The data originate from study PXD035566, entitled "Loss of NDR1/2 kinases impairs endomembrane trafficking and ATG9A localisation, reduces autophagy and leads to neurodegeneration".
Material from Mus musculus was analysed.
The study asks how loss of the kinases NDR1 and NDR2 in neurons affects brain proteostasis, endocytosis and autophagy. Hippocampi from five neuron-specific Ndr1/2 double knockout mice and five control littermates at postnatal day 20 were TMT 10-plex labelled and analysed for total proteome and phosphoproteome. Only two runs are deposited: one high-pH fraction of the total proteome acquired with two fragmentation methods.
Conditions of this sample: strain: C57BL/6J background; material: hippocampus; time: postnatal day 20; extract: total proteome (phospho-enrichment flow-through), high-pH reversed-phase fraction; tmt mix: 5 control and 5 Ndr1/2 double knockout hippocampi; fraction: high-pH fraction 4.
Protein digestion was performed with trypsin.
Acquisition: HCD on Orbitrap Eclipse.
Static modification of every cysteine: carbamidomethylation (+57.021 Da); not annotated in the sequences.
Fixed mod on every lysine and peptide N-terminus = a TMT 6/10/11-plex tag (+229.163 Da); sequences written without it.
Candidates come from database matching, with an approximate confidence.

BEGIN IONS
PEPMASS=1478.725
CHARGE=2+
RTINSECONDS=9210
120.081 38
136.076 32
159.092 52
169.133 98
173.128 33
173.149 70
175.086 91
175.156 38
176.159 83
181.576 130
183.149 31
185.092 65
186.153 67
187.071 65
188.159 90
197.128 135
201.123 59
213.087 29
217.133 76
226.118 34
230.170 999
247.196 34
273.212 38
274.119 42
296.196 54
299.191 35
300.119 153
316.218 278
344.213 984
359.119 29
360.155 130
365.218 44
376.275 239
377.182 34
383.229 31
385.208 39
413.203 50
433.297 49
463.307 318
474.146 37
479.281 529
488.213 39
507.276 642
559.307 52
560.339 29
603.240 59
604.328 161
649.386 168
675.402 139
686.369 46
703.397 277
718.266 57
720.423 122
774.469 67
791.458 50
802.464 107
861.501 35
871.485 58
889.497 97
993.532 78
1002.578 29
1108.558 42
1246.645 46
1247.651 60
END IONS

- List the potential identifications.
  NYPVVSIEDPFDQDDW(ox)AAWSK [probable]

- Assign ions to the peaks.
    120.081 F immonium
  136.076 Y immonium
  159.092 W immonium
  169.133 int. PV-CO
  173.128 int. SI-CO
  185.092 int. DP-CO
  197.128 int. PV
  201.123 int. SI
  213.087 int. DP
  230.170 whole tag
  274.119 int. W(ox)A
  296.196 int. PVV
  316.218 a1
  344.213 b1
  359.119 int. DQD
  360.155 int. DPF
  376.275 y1
  383.229 int. PVVS
  463.307 y2
  474.146 int. DQDD
  479.281 a2
  488.213 int. PFDQ
  507.276 b2
  603.240 int. PFDQD
  604.328 b3
  649.386 y3
  675.402 a4
  686.369 b4-NH3
  703.397 b4
  718.266 int. PFDQDD
  720.423 y4
  774.469 a5
  791.458 y5
  802.464 b5
  861.501 a6
  871.485 b6-H2O
  889.497 b6
  993.532 y6
  1002.578 b7
  1108.558 y7
  1246.645 b9
  1247.651 b9 13C